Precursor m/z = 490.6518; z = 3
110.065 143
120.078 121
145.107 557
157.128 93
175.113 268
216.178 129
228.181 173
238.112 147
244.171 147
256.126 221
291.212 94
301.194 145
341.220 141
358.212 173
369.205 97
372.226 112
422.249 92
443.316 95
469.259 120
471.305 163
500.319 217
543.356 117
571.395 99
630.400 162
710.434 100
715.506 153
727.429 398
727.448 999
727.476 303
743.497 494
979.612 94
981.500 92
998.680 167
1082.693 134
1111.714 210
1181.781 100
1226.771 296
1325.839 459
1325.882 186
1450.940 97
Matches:
#1 [iTRAQ4plex]-VNLK[iTRAQ4plex]PSALALR - very high, 99%
Molecular formula: C61[13C]6H120N18[15N]2O16
Calculated mass: 1468.9333 Da
Precursor error: +0.2 ppm
Bonds covered: 6 of 10
Residues the ladder does not order: N2-L3, A7-L8, A9-R11
Peak annotations:
727.45: y7
743.50: b4
1226.77: y10
500.32: y8²⁺
1111.71: b8
471.31: b3
630.40: y6
715.51: a4
543.36: y5
443.32: a3

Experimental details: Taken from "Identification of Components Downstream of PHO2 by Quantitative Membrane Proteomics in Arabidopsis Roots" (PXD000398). The origin of the sample is Arabidopsis thaliana. Conditions of this sample: material: root; fraction: SCX fraction 48. Peptides were produced with trypsin as the protease. What were the spectra measured on? TripleTOF 5600.